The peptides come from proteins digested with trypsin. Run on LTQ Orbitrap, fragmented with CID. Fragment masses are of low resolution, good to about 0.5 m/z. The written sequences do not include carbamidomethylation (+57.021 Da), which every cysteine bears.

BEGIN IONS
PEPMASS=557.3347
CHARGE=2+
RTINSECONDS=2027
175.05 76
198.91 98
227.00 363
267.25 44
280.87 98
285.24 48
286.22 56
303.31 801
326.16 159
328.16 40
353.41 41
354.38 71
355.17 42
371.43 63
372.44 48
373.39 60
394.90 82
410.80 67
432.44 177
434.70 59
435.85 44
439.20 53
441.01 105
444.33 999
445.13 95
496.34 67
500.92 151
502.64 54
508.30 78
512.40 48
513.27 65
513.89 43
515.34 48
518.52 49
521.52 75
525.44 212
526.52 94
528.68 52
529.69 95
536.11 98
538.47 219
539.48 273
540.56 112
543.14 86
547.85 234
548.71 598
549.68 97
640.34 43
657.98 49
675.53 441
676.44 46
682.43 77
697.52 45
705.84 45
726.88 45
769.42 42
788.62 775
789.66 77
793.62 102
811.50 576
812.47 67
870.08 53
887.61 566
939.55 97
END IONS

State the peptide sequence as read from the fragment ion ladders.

For the precursor at m/z 557.3347 in charge state 2+, the neutral mass is 1112.655 Da.

y series | from C-terminus | start H2O + H+ (19.018):
y1 175.05: +156.03 = R
y2 303.31: +128.26 = K/Q
y3 432.44: +129.13 = E
y5 675.53: +243.09 = a gap that could be D + K/Q, or E + N, or G + W, or R + S
y6 788.62: +113.09 = L/I
y7 887.61: +98.99 = V
From the last y ion to the intact peptide (MH+): 226.05 = a gap that could be E + P, or L/I + L/I

b ladder, read from the N-terminal end, beginning with a proton (1.007):
b2 227.00: +225.99 = a gap that could be E + P, or L/I + L/I
b3 326.16: +99.16 = V
b? 682.43: +356.27 = an unresolved gap
b? 811.50: +129.07 = E
b? 939.55: +128.05 = K/Q
Taking water and the last b ion from MH+ leaves 156.10 = R

So far the sequence reads [225.99]VL[243.09]E(K/Q)R, with masses in place of the unread parts. Each L may be isoleucine.

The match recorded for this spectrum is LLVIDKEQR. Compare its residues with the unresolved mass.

LL accounts for the 225.99 gap (calc. 226.168).
DK accounts for the 243.09 gap (calc. 243.122).
Whole peptide: calculated 1112.655 Da, measured 1112.655.

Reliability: 99%
Assignments: 175.05 (y1), 227.00 (b2), 280.87 (y4 2+), 285.24 (y2-H2O), 286.22 (y2-NH3), 303.31 (y2), 326.16 (b3), 394.90 (y6 2+), 432.44 (y3), 444.33 (y7 2+), 500.92 (y8 2+), 548.71 (prec-H2O 2+), 675.53 (y5), 676.44 (y5 iso1), 682.43 (b6), 788.62 (y6), 789.66 (y6 iso1), 793.62 (b7-H2O), 811.50 (b7), 812.47 (b7 iso1), 887.61 (y7), 939.55 (b8)